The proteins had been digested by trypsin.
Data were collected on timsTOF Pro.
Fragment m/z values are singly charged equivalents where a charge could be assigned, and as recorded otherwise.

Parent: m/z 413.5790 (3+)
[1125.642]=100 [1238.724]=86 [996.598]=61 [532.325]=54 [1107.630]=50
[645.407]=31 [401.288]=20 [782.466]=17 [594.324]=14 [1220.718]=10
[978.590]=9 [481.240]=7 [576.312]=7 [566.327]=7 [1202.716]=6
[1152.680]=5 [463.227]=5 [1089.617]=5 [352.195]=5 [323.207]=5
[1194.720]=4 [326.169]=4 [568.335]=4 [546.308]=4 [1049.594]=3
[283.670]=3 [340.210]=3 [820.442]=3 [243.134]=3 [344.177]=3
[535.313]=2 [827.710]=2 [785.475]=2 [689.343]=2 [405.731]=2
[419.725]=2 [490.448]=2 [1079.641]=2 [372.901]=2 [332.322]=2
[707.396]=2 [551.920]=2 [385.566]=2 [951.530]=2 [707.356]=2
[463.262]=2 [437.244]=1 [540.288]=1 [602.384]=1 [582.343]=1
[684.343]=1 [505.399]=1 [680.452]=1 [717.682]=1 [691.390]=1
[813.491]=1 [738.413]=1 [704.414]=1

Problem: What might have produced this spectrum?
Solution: LEK[hydroxyisobutyryl]HLMLLR (prob. 90%)

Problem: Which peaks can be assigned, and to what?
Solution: 1125.64 -> y8, 1238.72 -> precursor, 996.60 -> y7, 532.33 -> y4, 1107.63 -> y8-H2O, 645.41 -> y5, 401.29 -> y3, 782.47 -> y6, 594.32 -> b4, 481.24 -> int EK[hydroxyisobutyryl]H, 576.31 -> b4-H2O, 566.33 -> a4, 463.23 -> int EK[hydroxyisobutyryl]H-H2O, 352.20 -> int K[hydroxyisobutyryl]H, 323.21 -> y5^2, 820.44 -> b6-H2O, 243.13 -> b2, 419.73 -> b6^2, 707.40 -> b5, 951.53 -> b7

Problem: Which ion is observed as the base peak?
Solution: m/z 1125.642 is due to y8, that is, the last 8 residues (EKHLMLLR), charge 1+.

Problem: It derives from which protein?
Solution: Rabankyrin-5 (Ankfy1, Q810B6), residues 9 to 17.

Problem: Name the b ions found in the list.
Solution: b2, b4, b5, b6 and b7.

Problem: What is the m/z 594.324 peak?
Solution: The peak at m/z 594.324 is assigned to b4, which represents the first 4 residues (LEKH), charge 1+.